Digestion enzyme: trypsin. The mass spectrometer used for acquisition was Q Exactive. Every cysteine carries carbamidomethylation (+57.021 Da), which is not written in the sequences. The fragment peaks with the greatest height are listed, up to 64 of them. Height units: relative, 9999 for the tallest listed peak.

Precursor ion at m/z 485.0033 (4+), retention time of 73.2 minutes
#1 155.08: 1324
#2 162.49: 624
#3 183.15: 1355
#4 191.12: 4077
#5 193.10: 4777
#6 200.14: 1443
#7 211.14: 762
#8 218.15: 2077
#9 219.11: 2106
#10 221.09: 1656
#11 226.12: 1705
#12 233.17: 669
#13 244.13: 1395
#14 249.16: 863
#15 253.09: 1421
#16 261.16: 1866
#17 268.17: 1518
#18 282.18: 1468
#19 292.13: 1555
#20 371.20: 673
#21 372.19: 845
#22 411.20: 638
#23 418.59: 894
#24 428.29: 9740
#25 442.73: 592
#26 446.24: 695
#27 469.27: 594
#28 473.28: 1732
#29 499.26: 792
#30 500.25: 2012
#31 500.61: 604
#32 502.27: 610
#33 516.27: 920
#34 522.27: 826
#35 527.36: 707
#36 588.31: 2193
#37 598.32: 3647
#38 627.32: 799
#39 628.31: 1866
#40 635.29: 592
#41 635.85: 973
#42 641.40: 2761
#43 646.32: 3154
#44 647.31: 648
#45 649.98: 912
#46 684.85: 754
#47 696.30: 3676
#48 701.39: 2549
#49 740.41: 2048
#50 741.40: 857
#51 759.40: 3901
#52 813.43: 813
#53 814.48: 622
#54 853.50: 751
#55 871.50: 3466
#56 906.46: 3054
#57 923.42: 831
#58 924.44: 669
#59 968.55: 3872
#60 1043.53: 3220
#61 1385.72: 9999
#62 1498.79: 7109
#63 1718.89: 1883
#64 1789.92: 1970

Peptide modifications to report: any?
None.

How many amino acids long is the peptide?
The peptide has 16 residues.

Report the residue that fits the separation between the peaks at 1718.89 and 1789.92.
gap=71.03; residue=alanine (A); residue mass=71.04

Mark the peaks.
261.16 (y2); 646.32 (y5); 759.40 (y6); 906.46 (y7); 1043.53 (y8); 522.27 (y8^2); 635.85 (y10^2); 1385.72 (y11); 1498.79 (y12); 1718.89 (y14); 1789.92 (y15); 219.11 (b2); 516.27 (b9^2); 244.13 (y2-17); 372.19 (y3-17); 499.26 (y4-18); 500.25 (y4-17); 628.31 (y5-18); 741.40 (y6-18); 371.20 (y6-18^2); 684.85 (y11-17^2); 191.12 (a2); 193.10 (internal GY-28); 221.09 (internal GY); 292.13 (internal AGY)

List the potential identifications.
FAGYIDKVHFLEQQNK
Assignment confidence: confident, 99%